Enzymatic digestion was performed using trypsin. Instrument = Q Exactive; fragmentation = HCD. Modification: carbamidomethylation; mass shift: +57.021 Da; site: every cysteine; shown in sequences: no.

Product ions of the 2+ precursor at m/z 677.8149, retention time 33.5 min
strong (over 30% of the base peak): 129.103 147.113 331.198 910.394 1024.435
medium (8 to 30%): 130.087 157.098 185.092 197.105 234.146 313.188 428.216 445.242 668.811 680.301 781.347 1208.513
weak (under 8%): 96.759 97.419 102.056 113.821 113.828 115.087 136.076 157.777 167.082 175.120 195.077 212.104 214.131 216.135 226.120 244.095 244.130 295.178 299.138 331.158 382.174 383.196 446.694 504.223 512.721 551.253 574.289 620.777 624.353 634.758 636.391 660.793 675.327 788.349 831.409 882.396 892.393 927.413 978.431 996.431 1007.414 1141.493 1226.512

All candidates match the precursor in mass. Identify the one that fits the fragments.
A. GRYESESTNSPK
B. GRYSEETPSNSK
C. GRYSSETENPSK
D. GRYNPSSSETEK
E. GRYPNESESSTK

C (GRYSSETENPSK). A count of matched b and y ions gives 10 for A, 7 for B, 16 for C, 7 for D and 5 for E.

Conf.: confident
Ions assigned:
- b(9), 1024.435
- y(3), 331.198
- b(8), 910.394
- y(1), 147.113
- y(1)-H2O, 129.103
- y(1)-NH3, 130.087
- y(2), 234.146
- y(4), 445.242
- prec-H2O++, 668.811
- b(2)-NH3, 197.105
- internal PS, 185.092
- y(3)-H2O, 313.188
- internal PS-CO, 157.098
- b(6), 680.301
- b(11), 1208.513
- y(4)-NH3, 428.216
- b(7), 781.347
- y(2)-H2O, 216.135
- b(2), 214.131
- b(9)++, 512.721
- a(8), 882.396
- imm. E, 102.056
- y(6), 675.327
- b(9)-NH3, 1007.414
- y(10), 1141.493
- imm. Y, 136.076
- internal NP, 212.104
- y(9), 978.431
- b(8)-H2O++, 446.694
- b(8)-H2O, 892.393
- internal EN, 244.095
- b(5), 551.253
- b(7)-H2O++, 382.174
- internal PS-H2O, 167.082
- internal NPS, 299.138
- y(5), 574.289